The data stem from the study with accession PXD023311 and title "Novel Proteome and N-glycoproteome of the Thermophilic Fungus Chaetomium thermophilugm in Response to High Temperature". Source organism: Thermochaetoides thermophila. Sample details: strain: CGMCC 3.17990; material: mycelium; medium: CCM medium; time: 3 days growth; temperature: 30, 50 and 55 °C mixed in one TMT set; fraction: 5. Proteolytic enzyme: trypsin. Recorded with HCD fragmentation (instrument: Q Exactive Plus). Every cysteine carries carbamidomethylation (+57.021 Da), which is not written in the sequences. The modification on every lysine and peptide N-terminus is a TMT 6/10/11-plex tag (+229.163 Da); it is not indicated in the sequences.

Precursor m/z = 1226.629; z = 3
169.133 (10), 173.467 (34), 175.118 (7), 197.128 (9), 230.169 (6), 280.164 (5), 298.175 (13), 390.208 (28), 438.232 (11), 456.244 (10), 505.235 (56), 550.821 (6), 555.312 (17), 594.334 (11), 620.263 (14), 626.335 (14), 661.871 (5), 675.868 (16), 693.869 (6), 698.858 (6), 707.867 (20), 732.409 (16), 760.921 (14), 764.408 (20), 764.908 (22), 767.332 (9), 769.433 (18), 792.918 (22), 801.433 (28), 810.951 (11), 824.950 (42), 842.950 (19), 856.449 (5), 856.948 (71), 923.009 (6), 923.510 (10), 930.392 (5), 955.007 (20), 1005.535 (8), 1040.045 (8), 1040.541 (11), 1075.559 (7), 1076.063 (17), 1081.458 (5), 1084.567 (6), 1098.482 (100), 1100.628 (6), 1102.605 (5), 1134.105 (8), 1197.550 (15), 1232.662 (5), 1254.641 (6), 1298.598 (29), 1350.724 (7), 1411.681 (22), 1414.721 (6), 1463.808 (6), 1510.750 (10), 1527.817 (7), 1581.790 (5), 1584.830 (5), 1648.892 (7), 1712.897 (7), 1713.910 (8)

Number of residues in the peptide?
The peptide has 29 residues.

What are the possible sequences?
{"M[+15.9949]KETAESYLGQPVTSAVITVPAYFN[+0.9840]DSQR": "99%"}

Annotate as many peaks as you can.
175.12 [y1], 390.21 [y3], 505.24 [y4], 620.26 [y5], 767.33 [y6], 930.39 [y7], 1098.48 [y9], 1197.55 [y10], 1298.60 [y11], 1411.68 [y12], 1510.75 [y13], 1581.79 [y14], 626.34 [b7(2+)], 1414.72 [b8], 707.87 [b8(2+)], 1527.82 [b9], 764.41 [b9(2+)], 1584.83 [b10], 792.92 [b10(2+)], 1712.90 [b11], 856.95 [b11(2+)], 955.01 [b13(2+)], 1005.54 [b14(2+)], 1084.57 [b16(2+)], 1134.11 [b17(2+)], 1081.46 [y9-NH3], 1100.63 [b6-CH4SO], 1350.72 [b8-CH4SO], 698.86 [b8-H2O(2+)], 1463.81 [b9-CH4SO], 1648.89 [b11-CH4SO], 1040.05 [b15-H2O(2+)], 1040.54 [b15-NH3(2+)], 1075.56 [b16-H2O(2+)], 1076.06 [b16-NH3(2+)], 1232.66 [b19-NH3(2+)], 169.13 [int PV-CO], 197.13 [int PV], 280.16 [int PVT-H2O], 298.18 [int PVT], 456.24 [int PVTSA], 555.31 [int PVTSAV], 230.17 [whole tag], 764.91 [b9(2+)+i], 1713.91 [b11+i]